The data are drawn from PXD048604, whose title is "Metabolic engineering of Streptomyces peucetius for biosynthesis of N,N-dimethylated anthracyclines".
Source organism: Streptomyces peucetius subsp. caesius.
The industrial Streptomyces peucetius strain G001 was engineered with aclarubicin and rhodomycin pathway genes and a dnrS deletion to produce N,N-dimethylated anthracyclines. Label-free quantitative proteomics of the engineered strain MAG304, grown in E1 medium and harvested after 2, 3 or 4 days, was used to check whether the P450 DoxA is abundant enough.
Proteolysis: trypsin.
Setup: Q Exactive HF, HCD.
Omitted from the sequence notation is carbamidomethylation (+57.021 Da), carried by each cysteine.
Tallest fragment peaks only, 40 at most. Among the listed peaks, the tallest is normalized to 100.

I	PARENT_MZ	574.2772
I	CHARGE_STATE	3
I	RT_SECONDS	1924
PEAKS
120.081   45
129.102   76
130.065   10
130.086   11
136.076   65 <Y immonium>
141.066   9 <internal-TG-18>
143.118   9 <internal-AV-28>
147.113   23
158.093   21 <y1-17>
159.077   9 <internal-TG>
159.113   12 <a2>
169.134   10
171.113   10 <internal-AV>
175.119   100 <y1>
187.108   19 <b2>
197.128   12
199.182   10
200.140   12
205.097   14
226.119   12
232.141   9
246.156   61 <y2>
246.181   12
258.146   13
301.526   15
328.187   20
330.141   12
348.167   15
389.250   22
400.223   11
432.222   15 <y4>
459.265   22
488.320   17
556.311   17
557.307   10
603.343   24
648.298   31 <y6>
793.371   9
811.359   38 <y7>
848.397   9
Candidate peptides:
1. VSPSNPTGAVYSEADAR (confidence 90%)
PTMs: none | Elemental formula: C72H113N21O28 | Monoisotopic mass: 1719.8064 Da | Mass error: +2.0 ppm | Explained intensity: 46% | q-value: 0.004 | Precursor neutral mass: 1719.810 Da | Order not fixed by the main ion series: V1-S2, P3-V10, S12-E13, A14-D15